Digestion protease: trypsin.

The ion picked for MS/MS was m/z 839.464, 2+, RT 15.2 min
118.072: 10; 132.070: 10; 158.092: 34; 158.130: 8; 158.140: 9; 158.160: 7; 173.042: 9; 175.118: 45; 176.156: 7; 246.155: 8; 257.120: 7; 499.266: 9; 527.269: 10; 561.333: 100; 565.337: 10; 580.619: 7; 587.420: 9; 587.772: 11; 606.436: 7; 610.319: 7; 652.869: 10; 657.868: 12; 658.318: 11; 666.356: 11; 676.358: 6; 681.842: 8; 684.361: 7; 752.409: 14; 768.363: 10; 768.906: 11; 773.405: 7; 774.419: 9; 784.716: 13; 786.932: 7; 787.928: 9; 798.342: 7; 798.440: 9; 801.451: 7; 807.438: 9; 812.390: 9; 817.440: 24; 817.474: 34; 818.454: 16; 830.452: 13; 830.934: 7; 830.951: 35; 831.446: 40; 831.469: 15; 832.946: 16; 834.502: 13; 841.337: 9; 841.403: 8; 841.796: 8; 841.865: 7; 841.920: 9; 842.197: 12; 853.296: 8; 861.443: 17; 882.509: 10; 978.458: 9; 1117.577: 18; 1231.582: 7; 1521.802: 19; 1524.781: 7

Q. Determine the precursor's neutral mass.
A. 1676.913 Da = 2 × (m/z − 1.00728).

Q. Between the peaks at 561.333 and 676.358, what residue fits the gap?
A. Spacing 115.025 -> aspartate (D), residue mass 115.027.

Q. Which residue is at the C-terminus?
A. Arginine (R).

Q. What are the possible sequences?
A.
#1 [TMT6plex]-K[TMT6plex]DDNADTLTAR - near certain

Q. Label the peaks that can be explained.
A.
158.092,y1-17
175.118,y1
246.155,y2
561.333,y5
587.420,b1
666.356,b8^2
676.358,y6
752.409,b10^2
817.474,b3
830.452,prec-18^2
830.951,prec-17^2
831.446,prec-17^2 iso1
861.443,y8
1117.577,b6

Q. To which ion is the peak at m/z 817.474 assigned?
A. Peak m/z 817.474 -> b3: the first 3 residues (KDD), charge 1+.

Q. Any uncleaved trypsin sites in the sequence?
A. 1 in total, after K1.